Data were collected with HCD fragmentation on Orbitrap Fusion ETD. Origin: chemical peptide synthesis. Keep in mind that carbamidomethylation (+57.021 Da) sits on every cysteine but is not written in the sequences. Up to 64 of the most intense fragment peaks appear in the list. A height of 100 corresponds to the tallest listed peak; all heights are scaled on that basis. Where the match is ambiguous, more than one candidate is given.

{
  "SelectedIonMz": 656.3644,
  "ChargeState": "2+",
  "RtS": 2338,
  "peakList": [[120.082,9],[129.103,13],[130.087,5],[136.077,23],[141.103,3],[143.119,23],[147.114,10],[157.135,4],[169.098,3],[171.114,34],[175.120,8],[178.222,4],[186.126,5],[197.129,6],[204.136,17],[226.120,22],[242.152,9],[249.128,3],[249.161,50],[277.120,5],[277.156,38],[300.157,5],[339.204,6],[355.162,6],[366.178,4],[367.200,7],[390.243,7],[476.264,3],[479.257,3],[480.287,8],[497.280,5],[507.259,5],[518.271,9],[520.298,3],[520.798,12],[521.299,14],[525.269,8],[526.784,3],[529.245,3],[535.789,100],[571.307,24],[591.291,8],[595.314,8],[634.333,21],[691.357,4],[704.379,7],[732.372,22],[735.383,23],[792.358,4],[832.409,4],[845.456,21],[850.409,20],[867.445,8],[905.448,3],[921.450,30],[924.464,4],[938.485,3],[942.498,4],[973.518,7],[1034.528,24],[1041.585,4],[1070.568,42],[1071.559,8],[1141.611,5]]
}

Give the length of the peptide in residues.
The peptide is 12 residues long.

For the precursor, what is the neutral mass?
Subtract 1.00728 from the m/z and multiply the result by 2: 1310.714 Da.

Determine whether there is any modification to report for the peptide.
No, there is none to report.

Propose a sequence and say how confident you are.
GLAPQIHDLYGK - 90%

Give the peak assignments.
147.114 is y1 +K, 204.136 is y2 +G, 367.200 is y3 +Y, 480.287 is y4 +L, 595.314 is y5 +D, 732.372 is y6 +H, 845.456 is y7 +I, 973.518 is y8 +Q, 1070.568 is y9 +P, 535.789 is y9²⁺, 1141.611 is y10 +A, 571.307 is y10²⁺, 171.114 is b2 +GL, 242.152 is b3 +A, 339.204 is b4 +P, 129.103 is y1-H2O, 130.087 is y1-NH3, 186.126 is y2-H2O, 526.784 is y9-H2O²⁺, 143.119 is a2, 141.103 is int AP-CO, 169.098 is int AP, 226.120 is int PQ, 249.161 is int LY-CO, 277.156 is int LY, 366.178 is int IHD, 476.264 is int PQIH, 479.257 is int IHDL, 529.245 is int HDLY, 591.291 is int PQIHD, 704.379 is int PQIHDL, 136.077 is immonium Y, 1071.559 is y9 13C

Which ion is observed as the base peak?
m/z 535.789 is assigned as y9²⁺, that is, the last 9 residues (PQIHDLYGK), charge 2+.

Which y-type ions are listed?
y1, y2, y3, y4, y5, y6, y7, y8, y9 and y10.

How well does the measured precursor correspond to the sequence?
Calculated m/z 656.3564 implies an error of +12.2 ppm.